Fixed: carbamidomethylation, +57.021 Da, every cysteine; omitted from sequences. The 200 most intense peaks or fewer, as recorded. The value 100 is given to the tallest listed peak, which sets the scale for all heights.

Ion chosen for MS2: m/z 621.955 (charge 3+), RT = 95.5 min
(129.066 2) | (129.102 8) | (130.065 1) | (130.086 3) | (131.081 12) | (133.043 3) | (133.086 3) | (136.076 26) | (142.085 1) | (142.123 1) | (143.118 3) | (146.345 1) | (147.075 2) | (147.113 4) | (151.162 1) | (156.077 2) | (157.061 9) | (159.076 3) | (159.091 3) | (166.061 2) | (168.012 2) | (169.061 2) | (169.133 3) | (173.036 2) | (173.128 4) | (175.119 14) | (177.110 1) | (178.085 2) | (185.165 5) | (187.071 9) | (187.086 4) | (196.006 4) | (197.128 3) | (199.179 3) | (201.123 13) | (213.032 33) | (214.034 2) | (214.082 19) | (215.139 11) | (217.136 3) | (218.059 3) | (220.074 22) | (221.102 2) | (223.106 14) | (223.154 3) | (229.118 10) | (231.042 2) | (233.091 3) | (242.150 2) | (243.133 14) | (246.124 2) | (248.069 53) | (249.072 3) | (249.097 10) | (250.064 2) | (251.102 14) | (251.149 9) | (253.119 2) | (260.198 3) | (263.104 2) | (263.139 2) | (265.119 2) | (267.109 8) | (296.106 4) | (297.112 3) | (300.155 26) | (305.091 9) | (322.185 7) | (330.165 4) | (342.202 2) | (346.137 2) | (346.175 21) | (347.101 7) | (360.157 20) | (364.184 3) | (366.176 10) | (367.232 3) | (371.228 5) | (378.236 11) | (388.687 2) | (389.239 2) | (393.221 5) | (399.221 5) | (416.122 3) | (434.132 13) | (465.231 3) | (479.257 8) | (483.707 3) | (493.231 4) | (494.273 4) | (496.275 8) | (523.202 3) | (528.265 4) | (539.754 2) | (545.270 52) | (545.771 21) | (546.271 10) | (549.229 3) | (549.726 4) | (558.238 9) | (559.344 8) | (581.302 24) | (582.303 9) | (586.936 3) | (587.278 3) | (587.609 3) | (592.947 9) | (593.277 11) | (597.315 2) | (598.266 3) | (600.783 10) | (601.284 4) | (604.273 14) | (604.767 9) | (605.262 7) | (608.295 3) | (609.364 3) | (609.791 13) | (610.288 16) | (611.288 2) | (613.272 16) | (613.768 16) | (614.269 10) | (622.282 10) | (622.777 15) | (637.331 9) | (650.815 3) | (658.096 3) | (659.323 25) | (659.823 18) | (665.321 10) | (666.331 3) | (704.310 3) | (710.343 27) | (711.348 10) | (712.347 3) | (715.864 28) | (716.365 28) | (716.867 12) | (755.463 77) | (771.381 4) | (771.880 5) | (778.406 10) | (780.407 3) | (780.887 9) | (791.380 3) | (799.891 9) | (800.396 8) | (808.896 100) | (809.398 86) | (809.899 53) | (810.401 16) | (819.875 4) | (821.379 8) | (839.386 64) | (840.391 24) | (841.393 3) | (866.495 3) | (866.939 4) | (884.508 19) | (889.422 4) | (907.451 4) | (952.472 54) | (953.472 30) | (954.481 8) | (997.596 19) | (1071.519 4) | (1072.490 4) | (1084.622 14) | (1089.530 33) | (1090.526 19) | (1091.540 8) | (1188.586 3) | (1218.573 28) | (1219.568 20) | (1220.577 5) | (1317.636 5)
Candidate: SCGEIVEHLEESTAFR
Match confidence: very strong, 99%
Mods: only the fixed ones; Chemical formula: C78H122N22O29S; Explained intensity: 64%; Cleavages seen: 15 of 15; Protein match: Cell division cycle protein 23 homolog (CDC23, Q9UJX2); Organism: Homo sapiens
What each peak is: 175.119 y1; 322.185 y2; 393.221 y3; 494.273 y4; 581.302 y5; 710.343 y6; 839.386 y7; 952.472 y8; 1089.530 y9; 545.270 y9^2; 1218.573 y10; 609.791 y10^2; 1317.636 y11; 659.323 y11^2; 715.864 y12^2; 808.896 y14^2; 592.947 y15^3; 248.069 b2; 305.091 b3; 434.132 b4; 821.379 y7-18; 1071.519 y9-18; 1072.490 y9-17; 600.783 y10-18^2; 650.815 y11-17^2; 771.381 y13-18^2; 771.880 y13-17^2; 799.891 y14-18^2; 416.122 b4-18; 220.074 a2; 159.076 internal GE-28; 169.061 internal GE-18; 187.071 internal GE; 201.123 internal VE-28; 215.139 internal EI-28; 218.059 internal CG; 223.154 internal HL-28; 229.118 internal VE; 243.133 internal EI; 249.097 internal EH-18; 251.149 internal HL; 267.109 internal EH; 300.155 internal GEI; 342.202 internal EIV; 347.101 internal CGE; 366.176 internal VEH; 399.221 internal GEIV; 479.257 internal IVEH; 133.043 immonium C(cam); 249.072 b2+i; 545.771 y9^2+i; 546.271 y9^2+2i; 582.303 y5+i; 593.277 y15^3+i; 601.284 y10-18^2+i; 610.288 y10^2+i; 659.823 y11^2+i; 711.348 y6+i; 712.347 y6+2i; 716.365 y12^2+i; 716.867 y12^2+2i; 800.396 y14-18^2+i; 809.398 y14^2+i; 809.899 y14^2+2i; 810.401 y14^2+3i; 840.391 y7+i; 841.393 y7+2i; 953.472 y8+i; 954.481 y8+2i; 1090.526 y9+i; 1219.568 y10+i; 1220.577 y10+2i

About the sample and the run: Species of origin: Homo sapiens. Ions fragmented via HCD.